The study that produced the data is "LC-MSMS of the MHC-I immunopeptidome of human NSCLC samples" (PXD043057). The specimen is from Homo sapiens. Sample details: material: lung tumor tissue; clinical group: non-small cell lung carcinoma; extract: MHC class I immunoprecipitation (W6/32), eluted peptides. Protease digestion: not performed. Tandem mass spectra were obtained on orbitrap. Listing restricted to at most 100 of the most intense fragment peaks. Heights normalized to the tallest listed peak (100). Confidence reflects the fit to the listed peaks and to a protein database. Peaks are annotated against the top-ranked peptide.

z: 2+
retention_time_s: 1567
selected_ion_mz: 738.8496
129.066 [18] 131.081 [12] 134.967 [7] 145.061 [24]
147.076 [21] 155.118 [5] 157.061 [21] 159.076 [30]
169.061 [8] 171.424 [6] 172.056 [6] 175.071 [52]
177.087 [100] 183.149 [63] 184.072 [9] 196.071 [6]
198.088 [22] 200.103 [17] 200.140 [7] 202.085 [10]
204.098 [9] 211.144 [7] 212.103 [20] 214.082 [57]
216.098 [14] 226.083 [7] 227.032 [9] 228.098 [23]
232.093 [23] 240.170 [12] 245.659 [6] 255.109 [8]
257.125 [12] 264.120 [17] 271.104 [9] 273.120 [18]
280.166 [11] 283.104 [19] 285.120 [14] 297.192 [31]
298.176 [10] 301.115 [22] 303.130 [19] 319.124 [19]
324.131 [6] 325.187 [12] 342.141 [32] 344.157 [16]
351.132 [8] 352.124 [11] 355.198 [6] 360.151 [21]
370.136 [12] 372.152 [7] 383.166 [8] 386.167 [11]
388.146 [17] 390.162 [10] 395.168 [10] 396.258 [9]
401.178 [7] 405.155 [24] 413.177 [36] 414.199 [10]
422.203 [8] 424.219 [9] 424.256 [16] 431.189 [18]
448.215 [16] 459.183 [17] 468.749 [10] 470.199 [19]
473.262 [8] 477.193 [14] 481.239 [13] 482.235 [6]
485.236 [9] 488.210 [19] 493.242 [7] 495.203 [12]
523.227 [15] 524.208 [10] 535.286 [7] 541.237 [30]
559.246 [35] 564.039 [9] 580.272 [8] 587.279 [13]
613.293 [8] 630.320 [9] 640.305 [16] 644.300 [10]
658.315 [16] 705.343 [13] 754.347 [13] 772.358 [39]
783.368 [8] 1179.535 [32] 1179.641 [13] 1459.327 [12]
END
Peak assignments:
177.087: y2
264.120: y3
495.203: y6
705.343: y8
159.076: b2
216.098: b3
303.130: b4
360.151: b5
431.189: b6
559.246: b7
658.315: b8
772.358: b10
390.162: y5-H2O
477.193: y6-H2O
198.088: b3-H2O
285.120: b4-H2O
342.141: b5-H2O
413.177: b6-H2O
541.237: b7-H2O
640.305: b8-H2O
754.347: b10-H2O
131.081: a2
630.320: a8
212.103: internal-GGP
214.082: internal-SGS-H2O
232.093: internal-SGS
257.125: internal-GAQ
273.120: internal-GSGA
280.166: internal-PIS-H2O
298.176: internal-PIS
319.124: internal-SSGS
325.187: internal-GGPI
344.157: internal-SGAQ
355.198: internal-GPIS
Interpretation: ASGSGAQVGGPISSGSSA (confident)
Modified residues: none
Formula: C58H97N19O26
Calculated monoisotopic mass: 1475.6852 Da
Matched intensity: 46%
Backbone bonds with an ion: 11 of 17
Species: Homo sapiens
Neutral mass: 1475.685 Da
Order not fixed by the main ion series: A1-S2, P11-I12, S13-G15, S17-A18